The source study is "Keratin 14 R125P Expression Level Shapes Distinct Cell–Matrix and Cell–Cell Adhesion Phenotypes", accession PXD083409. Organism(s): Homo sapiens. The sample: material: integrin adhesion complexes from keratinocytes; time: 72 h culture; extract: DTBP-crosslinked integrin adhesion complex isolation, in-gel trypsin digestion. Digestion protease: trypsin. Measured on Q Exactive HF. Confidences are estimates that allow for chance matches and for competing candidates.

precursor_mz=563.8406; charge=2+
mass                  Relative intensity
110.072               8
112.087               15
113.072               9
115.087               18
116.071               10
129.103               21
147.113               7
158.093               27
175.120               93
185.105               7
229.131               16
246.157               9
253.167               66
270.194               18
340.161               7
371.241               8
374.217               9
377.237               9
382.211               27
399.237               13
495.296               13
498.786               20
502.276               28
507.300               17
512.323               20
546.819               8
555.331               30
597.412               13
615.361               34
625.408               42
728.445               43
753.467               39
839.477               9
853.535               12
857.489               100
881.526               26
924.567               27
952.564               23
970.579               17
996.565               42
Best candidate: IRELIQQAR
Confidence: 0.99
Molecular formula: C48H87N17O14 | Monoisotopic mass: 1125.6618 Da | Intensity explained: 88% | Backbone bonds with an ion: 8 of 8 | Source protein: Laminin subunit alpha-3 (LAMA3, Q16787) | Location: 2373-2381 | Residues the ladder does not order: none
Labelled peaks:
112.09: Imm-R-NH3
158.09: y1-NH3
175.12: y1
229.13: y2-NH3
246.16: y2
253.17: b2-NH3
270.19: b2
371.24: a3
374.22: y3
377.24: b6²⁺
382.21: b3-NH3
399.24: b3
495.30: b4-NH3
498.79: y8-NH3²⁺
502.28: y4
507.30: y8²⁺
512.32: b4
555.33: parent-NH3²⁺
597.41: a5
615.36: y5
625.41: b5
728.45: y6
753.47: b6
839.48: y7-H2O
853.54: a7
857.49: y7
881.53: b7
924.57: a8
952.56: b8
996.57: y8-NH3